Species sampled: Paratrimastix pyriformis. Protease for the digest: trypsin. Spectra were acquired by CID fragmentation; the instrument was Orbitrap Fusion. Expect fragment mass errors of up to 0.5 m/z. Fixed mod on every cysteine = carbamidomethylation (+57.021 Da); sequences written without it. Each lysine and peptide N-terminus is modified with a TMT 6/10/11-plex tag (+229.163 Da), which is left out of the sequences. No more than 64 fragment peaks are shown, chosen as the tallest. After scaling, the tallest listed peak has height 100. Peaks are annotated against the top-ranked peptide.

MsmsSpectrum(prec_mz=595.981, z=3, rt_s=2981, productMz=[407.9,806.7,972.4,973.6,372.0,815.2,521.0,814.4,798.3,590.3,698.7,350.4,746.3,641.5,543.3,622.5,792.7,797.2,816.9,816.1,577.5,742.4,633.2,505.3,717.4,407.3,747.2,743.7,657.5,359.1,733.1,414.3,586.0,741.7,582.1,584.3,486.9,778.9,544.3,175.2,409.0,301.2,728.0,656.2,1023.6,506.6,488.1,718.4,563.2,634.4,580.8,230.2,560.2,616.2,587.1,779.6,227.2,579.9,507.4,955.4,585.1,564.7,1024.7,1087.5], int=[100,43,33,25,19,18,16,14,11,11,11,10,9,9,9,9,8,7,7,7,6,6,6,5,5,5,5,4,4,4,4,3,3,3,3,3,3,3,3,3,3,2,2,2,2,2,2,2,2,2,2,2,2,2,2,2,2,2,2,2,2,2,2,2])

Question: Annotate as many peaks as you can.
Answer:
b5 2+ 407.9
b12 2+ 806.7
y8 972.4
y8 iso1 973.6
b7 2+ 521.0
b5 814.4
parent-H2O 3+ 590.3
b10 2+ 698.7
b4 2+ 350.4
y6 746.3
b9 2+ 641.5
b3 543.3
y10 2+ 622.5
b8 2+ 577.5
y5 633.2
y4 505.3
y6 iso1 747.2
b2 414.3
y8 2+ 486.9
b1 301.2
y9 1087.5

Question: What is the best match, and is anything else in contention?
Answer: ALERDPELQNSER, probability 0.99

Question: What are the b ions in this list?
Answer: b1, b2, b3, b4, b5, b7, b8, b9, b10 and b12.